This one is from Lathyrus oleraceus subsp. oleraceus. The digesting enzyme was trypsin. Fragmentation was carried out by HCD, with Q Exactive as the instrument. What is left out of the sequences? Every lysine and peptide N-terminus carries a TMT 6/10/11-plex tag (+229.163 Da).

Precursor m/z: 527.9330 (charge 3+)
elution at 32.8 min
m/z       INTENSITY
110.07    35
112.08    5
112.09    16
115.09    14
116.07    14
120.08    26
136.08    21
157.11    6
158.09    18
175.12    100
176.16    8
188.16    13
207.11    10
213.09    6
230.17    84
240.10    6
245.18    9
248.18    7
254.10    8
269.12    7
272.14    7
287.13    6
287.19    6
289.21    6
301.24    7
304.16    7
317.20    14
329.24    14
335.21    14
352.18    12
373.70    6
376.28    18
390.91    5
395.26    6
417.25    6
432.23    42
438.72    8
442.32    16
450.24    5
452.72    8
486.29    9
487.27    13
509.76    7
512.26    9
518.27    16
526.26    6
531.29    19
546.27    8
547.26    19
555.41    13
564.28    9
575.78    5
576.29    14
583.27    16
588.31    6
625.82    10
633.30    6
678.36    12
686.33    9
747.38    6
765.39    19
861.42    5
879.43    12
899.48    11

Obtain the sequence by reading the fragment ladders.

A neutral mass of 1580.777 Da follows from the precursor at m/z 527.9330 with charge 3+.

y series, read from the C-terminus, beginning at water plus a proton (19.018):
y1 175.12: +156.10 = R
y2 304.16: +129.04 = E
y3 417.25: +113.09 = L/I
y4 531.29: +114.04 = N
y5 678.36: +147.07 = F
y6 765.39: +87.03 = S
y7 879.43: +114.04 = N
Delta (MH+ - last y): 702.35 = residues left unassigned

b-ion ladder, read starting at the N-terminus, from a single proton (1.007):
b1 317.20: +316.19 = S with the terminal +229.16
b2 432.23: +115.03 = maybe D
b3 547.26: +115.03 = D

Between the cleavages of b 547.26 and y 879.43, by the precursor mass: 156.10 = R

Combined: S[gap 115.03]DRNSFNLER. These steps give only the mass of each gap. Leu and Ile weigh the same, so both are written L.

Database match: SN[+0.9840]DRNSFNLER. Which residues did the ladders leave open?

115.03 Da is N[+0.9840], whose residues add up to 115.027.
Calculated mass 1580.775 Da; observed 1580.777 Da.

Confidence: very high
Peak labels: y1 at 175.12, y2 at 304.16, y3 at 417.25, y4 at 531.29, y5 at 678.36, y6 at 765.39, y7 at 879.43, y8^2+ at 518.27, y9^2+ at 575.78, y10^2+ at 633.30, b1 at 317.20, b2 at 432.23, b3 at 547.26, b4^2+ at 352.18, b6^2+ at 452.72, b7^2+ at 526.26, b8^2+ at 583.27, y1-H2O at 157.11, y1-NH3 at 158.09, y2-NH3 at 287.13, y6-H2O at 747.38, y7-H2O at 861.42, y8-NH3^2+ at 509.76, b4-NH3 at 686.33, a1 at 289.21, int DR at 272.14, immonium R-NH3 at 112.09, immonium F at 120.08, cleaved tag at 230.17